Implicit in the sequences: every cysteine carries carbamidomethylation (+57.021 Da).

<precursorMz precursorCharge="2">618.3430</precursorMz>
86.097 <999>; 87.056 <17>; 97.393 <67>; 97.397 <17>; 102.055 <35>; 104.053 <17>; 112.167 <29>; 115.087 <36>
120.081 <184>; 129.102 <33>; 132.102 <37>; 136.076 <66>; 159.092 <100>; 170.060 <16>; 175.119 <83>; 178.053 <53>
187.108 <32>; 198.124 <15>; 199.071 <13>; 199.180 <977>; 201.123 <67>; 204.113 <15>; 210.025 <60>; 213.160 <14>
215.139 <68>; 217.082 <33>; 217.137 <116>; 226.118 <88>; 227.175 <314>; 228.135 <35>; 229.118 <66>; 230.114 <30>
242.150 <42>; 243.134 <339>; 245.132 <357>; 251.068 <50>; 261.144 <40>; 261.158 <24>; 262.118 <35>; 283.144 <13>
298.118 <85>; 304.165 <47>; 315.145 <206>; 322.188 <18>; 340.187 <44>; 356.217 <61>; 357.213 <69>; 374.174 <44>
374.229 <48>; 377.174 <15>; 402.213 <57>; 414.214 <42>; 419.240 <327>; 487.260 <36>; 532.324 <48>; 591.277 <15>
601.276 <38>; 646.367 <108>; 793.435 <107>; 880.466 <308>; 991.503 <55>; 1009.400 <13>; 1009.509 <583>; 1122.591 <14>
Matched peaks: 175.119 is y1, 322.188 is y2, 419.240 is y3, 532.324 is y4, 646.367 is y5, 793.435 is y6, 880.466 is y7, 1009.509 is y8, 1122.591 is y9, 227.175 is b2, 356.217 is b3, 402.213 is y3-17, 991.503 is y8-18, 199.180 is a2, 199.071 is int(ES-18), 215.139 is int(IE-28), 217.082 is int(ES), 228.135 is int(NI), 243.134 is int(IE), 262.118 is int(FN), 86.097 is imm. L/I, 87.056 is imm. N, 102.055 is imm. E, 120.081 is imm. F
Assignment: LIESFNIPFR
Confidence: 99%
Modifications: none
Chemical formula: C59H90N14O15
Monoisotopic mass: 1234.6710 Da
Mass error: +0.4 ppm
Bond coverage: 9 of 9
Protein match: NADP-dependent oxidoreductase domain-containing protein (PLOB_00034679, A0ABN8P1L6)
Protein positions: 284-293
Observed mass: 1234.671 Da
Order not fixed by the main ion series: none

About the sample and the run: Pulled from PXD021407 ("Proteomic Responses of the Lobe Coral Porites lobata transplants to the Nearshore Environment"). Organism: Porites lobata. Reciprocal transplant experiment with lobe coral colonies from a polluted nearshore site and a less polluted offshore site, testing whether the populations are locally adapted. Fragments of three colonies per population were back- or cross-transplanted for 30 days (4 origin-by-site treatments) and the coral host proteome was compared. Recorded for this sample: material: coral fragment; extract: host S9 post-mitochondrial protein fraction, tryptic digest. The protease here was trypsin. The measurements used Q Exactive as the mass spectrometer and HCD for fragmentation.